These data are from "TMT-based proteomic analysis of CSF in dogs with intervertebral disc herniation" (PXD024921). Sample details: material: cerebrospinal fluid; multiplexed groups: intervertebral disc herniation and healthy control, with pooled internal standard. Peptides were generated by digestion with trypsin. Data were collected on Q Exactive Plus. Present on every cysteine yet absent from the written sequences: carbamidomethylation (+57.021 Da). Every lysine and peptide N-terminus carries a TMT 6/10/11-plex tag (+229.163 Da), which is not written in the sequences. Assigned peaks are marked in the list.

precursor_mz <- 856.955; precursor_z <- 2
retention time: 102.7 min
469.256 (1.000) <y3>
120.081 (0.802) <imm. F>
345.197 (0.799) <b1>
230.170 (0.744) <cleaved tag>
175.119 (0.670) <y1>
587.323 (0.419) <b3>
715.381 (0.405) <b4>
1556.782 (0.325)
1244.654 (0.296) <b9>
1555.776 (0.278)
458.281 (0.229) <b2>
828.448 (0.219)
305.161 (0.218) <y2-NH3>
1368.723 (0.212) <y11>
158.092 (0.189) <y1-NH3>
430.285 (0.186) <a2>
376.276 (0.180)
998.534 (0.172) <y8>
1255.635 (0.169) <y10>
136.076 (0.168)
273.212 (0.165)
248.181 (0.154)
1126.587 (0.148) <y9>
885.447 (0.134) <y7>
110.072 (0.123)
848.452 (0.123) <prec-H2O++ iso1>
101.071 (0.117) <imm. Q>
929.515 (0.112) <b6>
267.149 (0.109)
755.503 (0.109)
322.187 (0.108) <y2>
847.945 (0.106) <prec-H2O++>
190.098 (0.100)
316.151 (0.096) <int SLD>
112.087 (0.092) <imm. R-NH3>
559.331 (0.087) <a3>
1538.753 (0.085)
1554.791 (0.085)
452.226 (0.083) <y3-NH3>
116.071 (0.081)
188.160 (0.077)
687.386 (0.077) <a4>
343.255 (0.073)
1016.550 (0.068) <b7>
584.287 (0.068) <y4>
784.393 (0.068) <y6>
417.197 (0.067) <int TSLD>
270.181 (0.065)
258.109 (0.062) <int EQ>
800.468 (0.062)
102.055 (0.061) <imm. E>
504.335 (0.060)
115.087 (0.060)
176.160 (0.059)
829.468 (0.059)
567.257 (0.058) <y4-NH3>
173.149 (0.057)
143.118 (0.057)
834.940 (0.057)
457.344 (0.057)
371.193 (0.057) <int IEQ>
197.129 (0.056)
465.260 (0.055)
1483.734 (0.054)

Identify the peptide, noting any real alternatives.
DIEQLTSLDFFR, probability 0.99

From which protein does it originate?
Autotaxin (ENPP2, A0A8C0YTW1), residues 1001 to 1012.